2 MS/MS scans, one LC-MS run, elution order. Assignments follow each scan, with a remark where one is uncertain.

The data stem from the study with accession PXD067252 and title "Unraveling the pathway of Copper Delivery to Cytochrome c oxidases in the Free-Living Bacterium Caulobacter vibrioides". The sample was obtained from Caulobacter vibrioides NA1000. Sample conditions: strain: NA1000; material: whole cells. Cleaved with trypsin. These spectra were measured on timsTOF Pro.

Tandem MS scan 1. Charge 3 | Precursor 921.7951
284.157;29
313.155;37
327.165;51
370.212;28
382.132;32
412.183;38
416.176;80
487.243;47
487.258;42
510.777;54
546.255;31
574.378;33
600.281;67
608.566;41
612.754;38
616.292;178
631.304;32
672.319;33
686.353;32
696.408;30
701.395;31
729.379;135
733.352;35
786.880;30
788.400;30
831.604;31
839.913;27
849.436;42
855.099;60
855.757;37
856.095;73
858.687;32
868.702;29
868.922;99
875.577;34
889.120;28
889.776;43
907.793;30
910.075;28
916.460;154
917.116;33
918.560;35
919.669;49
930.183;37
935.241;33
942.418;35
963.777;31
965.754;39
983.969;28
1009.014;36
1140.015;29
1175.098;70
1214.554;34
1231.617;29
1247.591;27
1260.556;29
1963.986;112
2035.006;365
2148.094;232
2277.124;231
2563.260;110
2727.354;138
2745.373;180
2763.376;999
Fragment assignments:
| m/z | ion |
|---|---|
| 510.777 | y9(2+) |
| 733.352 | y14(2+) |
| 868.922 | y17(2+) |
| 1963.986 | y19 |
| 2035.006 | y20 |
| 2148.094 | y21 |
| 2277.124 | y22 |
| 1231.617 | y24(2+) |
| 2563.260 | y25 |
| 487.258 | b5 |
| 616.292 | b6 |
| 729.379 | b7 |
| 1009.014 | y20-H2O(2+) |
| 284.157 | b3-H2O |
| 2763.376 | parent |
| 416.176 | int(TNAE) |
Top candidate: VTTNAEIAQVGTISAN(+0.98)GDKEVGEM(+15.99)IAK
Confidence: likely

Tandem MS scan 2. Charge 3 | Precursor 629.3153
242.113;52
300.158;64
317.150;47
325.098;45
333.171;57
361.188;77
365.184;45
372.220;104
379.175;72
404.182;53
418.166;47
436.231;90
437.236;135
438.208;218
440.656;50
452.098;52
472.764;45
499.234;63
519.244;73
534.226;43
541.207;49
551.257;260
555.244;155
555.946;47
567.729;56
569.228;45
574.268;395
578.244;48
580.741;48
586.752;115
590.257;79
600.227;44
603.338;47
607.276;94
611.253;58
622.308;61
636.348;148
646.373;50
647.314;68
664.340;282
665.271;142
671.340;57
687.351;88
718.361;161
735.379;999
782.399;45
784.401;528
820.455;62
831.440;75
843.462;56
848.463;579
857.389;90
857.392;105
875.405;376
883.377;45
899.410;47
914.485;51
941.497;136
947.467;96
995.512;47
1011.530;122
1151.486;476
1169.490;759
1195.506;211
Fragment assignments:
| m/z | ion |
|---|---|
| 361.188 | y3 |
| 665.271 | y6 |
| 875.405 | y8 |
| 438.208 | y8(2+) |
| 782.399 | y14(2+) |
| 436.231 | b4 |
| 551.257 | b5 |
| 664.340 | b6 |
| 735.379 | b7 |
| 848.463 | b8 |
| 1011.530 | b9 |
| 534.226 | b5-NH3 |
| 647.314 | b6-NH3 |
| 831.440 | b8-NH3 |
| 636.348 | a6 |
| 300.158 | int(AID) |
Top candidate: NHAIDLALYPLGSC(+57.02)T(-18.01)MK
Confidence: likely
Other contenders: NHAIDLALYPLGS(-18.01)C(+57.02)TMK - long shot
Protein: Probable glycine dehydrogenase (decarboxylating) subunit 2 (gcvPB, Q9A354); Taxon: Caulobacter vibrioides